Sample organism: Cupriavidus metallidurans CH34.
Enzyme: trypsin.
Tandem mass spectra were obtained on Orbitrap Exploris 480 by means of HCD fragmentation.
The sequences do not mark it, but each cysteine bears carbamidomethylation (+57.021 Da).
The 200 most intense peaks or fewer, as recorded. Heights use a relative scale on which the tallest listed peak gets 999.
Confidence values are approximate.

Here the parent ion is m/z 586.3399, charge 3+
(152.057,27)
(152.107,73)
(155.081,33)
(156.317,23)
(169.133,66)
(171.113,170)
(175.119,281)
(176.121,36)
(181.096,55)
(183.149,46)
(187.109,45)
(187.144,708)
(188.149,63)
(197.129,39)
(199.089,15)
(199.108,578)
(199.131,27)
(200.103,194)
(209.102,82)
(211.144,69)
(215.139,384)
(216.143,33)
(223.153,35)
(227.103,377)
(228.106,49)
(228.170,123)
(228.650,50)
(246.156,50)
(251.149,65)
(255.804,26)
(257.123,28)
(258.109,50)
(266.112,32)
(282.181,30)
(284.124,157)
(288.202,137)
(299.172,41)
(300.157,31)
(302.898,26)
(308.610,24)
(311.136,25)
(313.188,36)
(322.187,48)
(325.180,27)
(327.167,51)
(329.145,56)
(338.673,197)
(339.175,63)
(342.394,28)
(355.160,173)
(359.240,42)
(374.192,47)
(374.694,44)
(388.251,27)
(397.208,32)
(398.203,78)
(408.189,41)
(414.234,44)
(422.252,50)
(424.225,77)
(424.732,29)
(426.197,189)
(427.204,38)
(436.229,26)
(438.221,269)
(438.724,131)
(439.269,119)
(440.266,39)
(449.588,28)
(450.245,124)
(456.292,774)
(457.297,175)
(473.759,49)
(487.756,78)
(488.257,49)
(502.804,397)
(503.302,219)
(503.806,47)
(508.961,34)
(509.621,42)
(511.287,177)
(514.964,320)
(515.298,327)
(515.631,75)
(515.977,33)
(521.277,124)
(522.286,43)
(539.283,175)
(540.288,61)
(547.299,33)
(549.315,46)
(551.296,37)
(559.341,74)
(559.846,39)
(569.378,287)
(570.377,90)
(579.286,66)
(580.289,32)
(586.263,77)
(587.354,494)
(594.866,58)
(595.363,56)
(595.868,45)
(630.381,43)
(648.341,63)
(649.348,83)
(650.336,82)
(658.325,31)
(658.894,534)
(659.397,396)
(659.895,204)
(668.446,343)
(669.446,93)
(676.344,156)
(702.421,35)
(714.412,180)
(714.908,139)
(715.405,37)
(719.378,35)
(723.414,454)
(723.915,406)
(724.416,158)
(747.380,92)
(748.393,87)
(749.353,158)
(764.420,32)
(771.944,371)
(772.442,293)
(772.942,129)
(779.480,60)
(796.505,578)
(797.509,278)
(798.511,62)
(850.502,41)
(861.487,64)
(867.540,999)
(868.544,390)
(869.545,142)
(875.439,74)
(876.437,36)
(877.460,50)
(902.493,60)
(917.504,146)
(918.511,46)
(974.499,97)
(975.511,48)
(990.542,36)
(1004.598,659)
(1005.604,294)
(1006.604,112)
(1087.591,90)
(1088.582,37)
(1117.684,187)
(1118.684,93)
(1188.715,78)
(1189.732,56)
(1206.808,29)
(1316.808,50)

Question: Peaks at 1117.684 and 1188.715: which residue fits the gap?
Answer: The spacing of 71.031 matches alanine (A), whose residue mass is 71.037.

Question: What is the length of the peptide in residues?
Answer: It has 17 residues.

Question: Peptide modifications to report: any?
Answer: Negative.

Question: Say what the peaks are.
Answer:
171.11  internal TP-CO
175.12  y1
176.12  y1 isotope
181.10  internal TP-H2O
183.15  internal IP-CO
187.14  a2
188.15  a2 isotope
197.13  b2-H2O
199.11  internal TP
200.10  internal AQ
209.10  internal HA
211.14  internal IP
215.14  b2
216.14  b2 isotope
223.15  internal LH-CO
227.10  internal PE
228.11  internal PE isotope
228.65  y4++
246.16  y2
251.15  internal LH
258.11  internal EGA
266.11  internal PEG-H2O
282.18  internal PLA
284.12  internal PEG
299.17  internal AQV
313.19  internal GAAL
322.19  internal ALH
329.15  internal EGAA
355.16  internal PEGA
359.24  y3
426.20  internal PEGAA
436.23  internal HAQV
439.27  y4-NH3
450.25  internal LHAQ
456.29  y4
457.30  y4 isotope
502.80  y9++
503.30  y9++ isotope
503.81  y9++ 2nd isotope
514.96  y15+++
515.30  y15+++ isotope
515.63  y15+++ 2nd isotope
539.28  internal PEGAAL
540.29  internal PEGAAL isotope
559.34  y10++
559.85  y10++ isotope
569.38  y5
570.38  y5 isotope
594.87  y11++
595.36  y11++ isotope
595.87  y11++ 2nd isotope
630.38  y12++
658.89  y13++
659.40  y13++ isotope
659.90  y13++ 2nd isotope
668.45  y6
669.45  y6 isotope
714.41  y14-H2O++
714.91  y14-H2O++ isotope
715.41  y14-H2O++ 2nd isotope
723.41  y14++
723.92  y14++ isotope
724.42  y14++ 2nd isotope
771.94  y15++
772.44  y15++ isotope
772.94  y15++ 2nd isotope
779.48  y7-NH3
796.51  y7
797.51  y7 isotope
798.51  y7 2nd isotope
867.54  y8
868.54  y8 isotope
869.55  y8 2nd isotope
1004.60  y9
1005.60  y9 isotope
1006.60  y9 2nd isotope
1117.68  y10
1118.68  y10 isotope
1188.72  y11

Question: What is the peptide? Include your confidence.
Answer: ITPEGAALHAQVIPLAR
Conf.: very high